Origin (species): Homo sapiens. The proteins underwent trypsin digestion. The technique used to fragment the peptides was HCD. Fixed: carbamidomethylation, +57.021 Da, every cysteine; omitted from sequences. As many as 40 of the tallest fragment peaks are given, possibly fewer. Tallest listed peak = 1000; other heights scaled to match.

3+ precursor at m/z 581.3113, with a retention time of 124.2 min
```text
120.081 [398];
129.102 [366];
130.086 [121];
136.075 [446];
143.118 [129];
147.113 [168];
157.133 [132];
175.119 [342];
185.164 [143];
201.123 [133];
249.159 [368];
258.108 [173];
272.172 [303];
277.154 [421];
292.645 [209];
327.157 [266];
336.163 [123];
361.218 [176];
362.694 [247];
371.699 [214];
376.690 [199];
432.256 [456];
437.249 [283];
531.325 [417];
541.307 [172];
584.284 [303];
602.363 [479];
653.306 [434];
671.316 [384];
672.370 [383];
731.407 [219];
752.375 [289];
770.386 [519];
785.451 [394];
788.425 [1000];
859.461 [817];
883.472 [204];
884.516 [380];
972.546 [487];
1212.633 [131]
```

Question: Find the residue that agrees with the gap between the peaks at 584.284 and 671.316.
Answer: Here the gap is 87.032, a match for serine (S) with its residue mass of 87.032.

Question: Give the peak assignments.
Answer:
175.119  y1 +R
361.218  y3 +SV
432.256  y4 +A
531.325  y5 +V
602.363  y6 +A
731.407  y7 +E
788.425  y8 +G
859.461  y9 +A
972.546  y10 +I
437.249  b4
584.284  b5 +M(ox)
292.645  b5^2+
671.316  b6 +S
336.163  b6^2+
770.386  b7 +V
883.472  b8 +I
653.306  b6-H2O
327.157  b6-H2O^2+
752.375  b7-H2O
376.690  b7-H2O^2+
258.108  int AGE

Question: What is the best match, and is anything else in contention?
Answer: HSVLM(ox)SVIAGEAVASVR
Certainty: very high
Competing matches: none close

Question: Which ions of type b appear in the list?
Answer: b4, b5, b6, b7 and b8.